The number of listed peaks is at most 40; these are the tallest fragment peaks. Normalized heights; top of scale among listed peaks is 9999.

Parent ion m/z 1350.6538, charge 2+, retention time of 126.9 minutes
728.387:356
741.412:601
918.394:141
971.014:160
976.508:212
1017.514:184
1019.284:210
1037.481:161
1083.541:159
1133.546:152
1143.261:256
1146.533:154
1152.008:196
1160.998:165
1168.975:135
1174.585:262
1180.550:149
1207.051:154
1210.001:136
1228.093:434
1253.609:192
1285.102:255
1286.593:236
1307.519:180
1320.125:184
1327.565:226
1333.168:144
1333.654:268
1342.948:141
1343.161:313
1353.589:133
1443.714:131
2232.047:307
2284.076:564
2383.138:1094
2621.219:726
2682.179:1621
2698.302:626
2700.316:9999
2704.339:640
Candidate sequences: {"TLRDIETFYNTSIEEM[Oxidation]PLNVADL": 0.90}
PTMs: oxidation on M16
Elemental formula: C118H186N28O42S
Monoisotopic mass: 2699.3000 Da
Cleavages seen: 8 of 22
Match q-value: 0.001
Source protein: Eukaryotic initiation factor 4A-I (EIF4A1, P60842)
Organism: Homo sapiens
Explained peaks: {"728.387": "b6", "741.412": "y7", "976.508": "b8", "1133.546": "b19-H2O²⁺", "1146.533": "y10", "1253.609": "b10", "1285.102": "b22²⁺", "2284.076": "b19", "2383.138": "b20"}

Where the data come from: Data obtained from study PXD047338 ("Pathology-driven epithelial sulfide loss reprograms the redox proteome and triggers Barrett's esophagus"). Taxonomy: Homo sapiens. Conditions of this sample: material: esophageal biopsy. Protease: trypsin. Measurements were performed with timsTOF Pro 2 as the instrument.